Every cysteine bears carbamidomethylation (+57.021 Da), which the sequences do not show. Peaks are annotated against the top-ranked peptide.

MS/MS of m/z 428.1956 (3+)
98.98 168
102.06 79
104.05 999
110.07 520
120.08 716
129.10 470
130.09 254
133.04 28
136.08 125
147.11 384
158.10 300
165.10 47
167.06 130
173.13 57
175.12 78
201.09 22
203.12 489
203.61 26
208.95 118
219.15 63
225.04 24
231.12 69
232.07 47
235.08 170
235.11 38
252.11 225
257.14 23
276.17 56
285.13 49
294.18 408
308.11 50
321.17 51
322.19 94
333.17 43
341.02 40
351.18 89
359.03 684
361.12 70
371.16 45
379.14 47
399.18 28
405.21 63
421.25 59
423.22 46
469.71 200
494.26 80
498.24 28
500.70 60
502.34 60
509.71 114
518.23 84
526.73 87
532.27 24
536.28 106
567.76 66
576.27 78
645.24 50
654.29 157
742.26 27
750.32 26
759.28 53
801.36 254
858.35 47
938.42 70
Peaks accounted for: y1+ +K at 147.11; y2+ +F at 294.18; y3+ +E at 423.22; y4+ +A at 494.26; y5+ +C at 654.29; y6+ +F at 801.36; y7+ +H at 938.42; y7++ at 469.71; y8++ +N at 526.73; y9++ +V at 576.27; b2+ +MV at 231.12; y1-H2O+ at 129.10; y1-NH3+ at 130.09; y2-H2O+ at 276.17; y3-H2O+ at 405.21; y8-NH3++ at 518.23; y9-NH3++ at 567.76; a2+ at 203.12; internal AE at 201.09; internal CA at 232.07; internal NH at 252.11; internal HF-CO at 257.14; internal HF at 285.13; internal FC at 308.11; internal VNH at 351.18; internal CAE at 361.12; internal FCA at 379.14; internal NHF at 399.18; internal VNHF at 498.24; imm. E at 102.06; imm. M at 104.05; imm. H at 110.07; imm. F at 120.08; imm. C(cam) at 133.04
Sequence: MVNHFCAEFK
Confidence: 0.99
Mods: only the fixed ones; Bond coverage: 9 of 9; Taxon: Caenorhabditis elegans; Neutral mass: 1281.565 Da; Order taken from the database: none

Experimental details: Sample species: Caenorhabditis elegans. Recorded for this sample: material: whole animals, neuronal proteins labelled by TurboID; genotype: pan-neuronal pkc-1(A160E) gain of function; pan-neuronal TurboID; time: young adult; extract: streptavidin-enriched proteins, total peptides. Enzyme: trypsin. Instrument: Q Exactive HF (fragmentation by HCD).